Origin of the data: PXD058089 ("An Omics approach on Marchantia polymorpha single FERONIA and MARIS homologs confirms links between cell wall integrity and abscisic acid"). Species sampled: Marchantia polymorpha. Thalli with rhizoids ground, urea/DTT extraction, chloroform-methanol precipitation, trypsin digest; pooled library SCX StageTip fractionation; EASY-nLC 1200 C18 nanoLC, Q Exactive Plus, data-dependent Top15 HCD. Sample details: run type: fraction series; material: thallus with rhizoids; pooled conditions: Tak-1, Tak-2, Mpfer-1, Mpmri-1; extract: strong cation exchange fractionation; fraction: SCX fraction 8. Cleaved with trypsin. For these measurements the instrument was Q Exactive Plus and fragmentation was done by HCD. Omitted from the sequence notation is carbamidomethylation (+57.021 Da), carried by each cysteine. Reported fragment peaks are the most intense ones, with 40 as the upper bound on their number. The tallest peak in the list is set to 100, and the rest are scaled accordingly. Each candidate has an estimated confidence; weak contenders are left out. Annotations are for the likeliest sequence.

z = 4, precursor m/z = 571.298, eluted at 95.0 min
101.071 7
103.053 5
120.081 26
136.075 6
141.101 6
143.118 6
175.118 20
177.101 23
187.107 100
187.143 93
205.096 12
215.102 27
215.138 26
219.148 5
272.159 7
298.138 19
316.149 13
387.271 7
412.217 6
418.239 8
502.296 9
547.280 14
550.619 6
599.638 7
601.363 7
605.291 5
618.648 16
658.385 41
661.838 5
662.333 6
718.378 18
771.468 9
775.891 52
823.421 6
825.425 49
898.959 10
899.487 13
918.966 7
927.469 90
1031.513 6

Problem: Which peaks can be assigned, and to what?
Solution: 175.118 y_1; 418.239 y_3; 547.280 y_4; 823.421 y_6; 412.217 y_6++; 605.291 y_9++; 661.838 y_10++; 718.378 y_11++; 775.891 y_12++; 825.425 y_13++; 550.619 y_13+++; 898.959 y_14++; 599.638 y_14+++; 927.469 y_15++; 618.648 y_15+++; 215.102 b_2; 316.149 b_3; 298.138 b_3-H2O; 187.107 a_2; 177.101 int(GF-CO); 205.096 int(GF); 272.159 int(TLG); 120.081 imm. F; 136.075 imm. Y

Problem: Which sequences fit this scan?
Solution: DVTLGFVDLLRDDYIEKDR
Match probability: 99%
Looks chimeric with: TLIGLESVGAIGVDLVR, charge 3, m/z 571.34; its peaks: 215.138 b_2; 387.271 y_3; 502.296 y_4; 601.363 y_5; 658.385 y_6; 771.468 y_7